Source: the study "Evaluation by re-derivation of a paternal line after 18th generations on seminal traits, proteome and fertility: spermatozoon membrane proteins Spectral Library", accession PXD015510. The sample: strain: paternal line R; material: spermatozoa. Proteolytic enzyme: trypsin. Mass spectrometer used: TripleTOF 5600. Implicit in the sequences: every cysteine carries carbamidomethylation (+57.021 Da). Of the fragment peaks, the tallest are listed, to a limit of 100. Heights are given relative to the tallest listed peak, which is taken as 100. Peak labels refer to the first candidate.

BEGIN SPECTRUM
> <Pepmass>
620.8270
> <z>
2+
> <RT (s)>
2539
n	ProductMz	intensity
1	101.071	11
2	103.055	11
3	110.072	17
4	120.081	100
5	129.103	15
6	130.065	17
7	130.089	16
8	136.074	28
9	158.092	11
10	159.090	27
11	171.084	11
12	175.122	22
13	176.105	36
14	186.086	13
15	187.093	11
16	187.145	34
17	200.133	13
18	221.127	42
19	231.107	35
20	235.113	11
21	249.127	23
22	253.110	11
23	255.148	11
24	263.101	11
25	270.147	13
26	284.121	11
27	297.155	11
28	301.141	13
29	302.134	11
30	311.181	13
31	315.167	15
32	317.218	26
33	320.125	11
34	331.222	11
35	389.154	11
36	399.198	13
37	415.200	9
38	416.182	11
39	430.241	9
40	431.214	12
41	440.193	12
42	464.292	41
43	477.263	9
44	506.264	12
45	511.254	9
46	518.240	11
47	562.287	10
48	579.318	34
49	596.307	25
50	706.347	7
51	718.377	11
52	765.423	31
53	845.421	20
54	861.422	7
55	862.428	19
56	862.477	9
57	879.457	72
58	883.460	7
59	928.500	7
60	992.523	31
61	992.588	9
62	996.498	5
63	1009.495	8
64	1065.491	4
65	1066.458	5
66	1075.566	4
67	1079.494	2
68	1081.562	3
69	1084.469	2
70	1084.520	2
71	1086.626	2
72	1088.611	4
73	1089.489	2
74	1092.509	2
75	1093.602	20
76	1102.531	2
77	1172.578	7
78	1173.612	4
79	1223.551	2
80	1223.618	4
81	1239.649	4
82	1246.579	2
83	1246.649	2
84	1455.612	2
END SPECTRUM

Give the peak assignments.
m/z 317.218: y3
m/z 464.292: y4
m/z 579.318: y5
m/z 765.423: y7
m/z 879.457: y8
m/z 1093.602: y10
m/z 249.127: b2
m/z 129.103: y1-H2O
m/z 130.089: y1-NH3
m/z 562.287: y5-NH3
m/z 862.428: y8-NH3
m/z 1075.566: y10-H2O
m/z 221.127: a2
m/z 315.167: internal INS
m/z 320.125: internal DFG
m/z 416.182: internal NSVD
m/z 120.081: immonium F

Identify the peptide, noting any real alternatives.
FTINSVDFGLK 90%

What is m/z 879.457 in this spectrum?
The peak at m/z 879.457 is assigned to y8, which represents the last 8 residues (NSVDFGLK), charge 1+.